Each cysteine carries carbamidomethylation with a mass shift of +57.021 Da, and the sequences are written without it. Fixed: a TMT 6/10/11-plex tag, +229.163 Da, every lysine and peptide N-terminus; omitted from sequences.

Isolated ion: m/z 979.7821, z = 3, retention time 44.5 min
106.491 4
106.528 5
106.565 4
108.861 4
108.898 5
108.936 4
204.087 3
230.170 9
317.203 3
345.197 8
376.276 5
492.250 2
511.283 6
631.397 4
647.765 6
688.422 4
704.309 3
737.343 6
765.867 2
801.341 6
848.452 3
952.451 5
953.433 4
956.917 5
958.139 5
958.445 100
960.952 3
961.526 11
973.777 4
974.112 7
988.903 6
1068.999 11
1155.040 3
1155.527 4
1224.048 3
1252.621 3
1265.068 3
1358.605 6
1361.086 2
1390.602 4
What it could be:
1. DM(ox)HGDSEYNIMFGPDICGPGTK plus a sodium ion in place of a proton (+21.982 Da), site not determined (prob. 85%)
Source protein: Calreticulin (Calr, P18418)
Protein's organism: Rattus norvegicus
Measured neutral mass: 2936.324 Da
Peak labels: 230.17 [cleaved tag]; 317.20 [a1]; 345.20 [b1]; 376.28 [y1]; 631.40 [y4]; 647.77 [b9++]; 688.42 [y5]; 704.31 [b10++]; 737.34 [b5-CH4SO]; 765.87 [y12++]; 801.34 [b5]; 848.45 [y6]; 952.45 [y15-NH3++]; 958.45 [parent-CH4SO+++]; 961.53 [y7]; 973.78 [parent-H2O+++]; 974.11 [parent-NH3+++]; 988.90 [b15++]; 1069.00 [y17++]; 1252.62 [y10]

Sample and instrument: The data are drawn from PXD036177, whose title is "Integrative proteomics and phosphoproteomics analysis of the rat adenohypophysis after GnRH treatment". The analysed material came from Rattus norvegicus. Sample details: material: adenohypophysis; multiplexed conditions: negative control and GnRH (gonadorelin) treated. Protein cleavage by trypsin. Measured on Q Exactive HF (HCD).